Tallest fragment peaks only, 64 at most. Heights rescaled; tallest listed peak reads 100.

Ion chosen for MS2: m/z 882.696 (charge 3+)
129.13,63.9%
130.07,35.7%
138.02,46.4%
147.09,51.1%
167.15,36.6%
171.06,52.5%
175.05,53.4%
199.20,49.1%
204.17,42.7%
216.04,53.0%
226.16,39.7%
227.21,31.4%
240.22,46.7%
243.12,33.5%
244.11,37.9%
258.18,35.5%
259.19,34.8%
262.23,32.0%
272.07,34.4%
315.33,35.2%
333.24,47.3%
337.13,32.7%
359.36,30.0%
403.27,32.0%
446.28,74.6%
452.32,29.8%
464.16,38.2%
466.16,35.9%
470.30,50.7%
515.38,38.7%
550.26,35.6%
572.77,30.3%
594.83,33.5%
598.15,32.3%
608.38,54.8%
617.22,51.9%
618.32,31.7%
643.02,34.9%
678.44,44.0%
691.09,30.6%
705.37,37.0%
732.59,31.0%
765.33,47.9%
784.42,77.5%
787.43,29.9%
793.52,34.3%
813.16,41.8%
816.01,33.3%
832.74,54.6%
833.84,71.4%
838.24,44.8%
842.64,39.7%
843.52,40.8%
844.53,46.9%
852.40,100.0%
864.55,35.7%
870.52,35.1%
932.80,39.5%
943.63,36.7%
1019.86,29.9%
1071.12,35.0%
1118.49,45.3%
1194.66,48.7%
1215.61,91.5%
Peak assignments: 175.05 = y1 +R, 262.23 = y2 +S, 446.28 = y4 +PS, 816.01 = y23³⁺, 333.24 = b3 +SNM, 470.30 = b4 +H, 617.22 = b5 +F, 359.36 = b6²⁺ +T, 403.27 = b7²⁺ +S, 1194.66 = b12, 598.15 = b12²⁺, 515.38 = y5-H3PO4, 765.33 = y7-H3PO4, 852.40 = y8-H3PO4, 452.32 = b4-H2O, 787.43 = b7-H2O
Rank 1: SNMHFTSSSTGGLSSSQSSYS(+79.97)PSSR
Assignment confidence: 95%
Theoretical neutral mass: 2645.0701 Da; Neutral mass: 2645.066 Da

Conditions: Sampled organism(s): Mus musculus. Instrument for these spectra: Orbitrap Fusion Lumos. The fragment scans are low resolution (about ±0.5 m/z).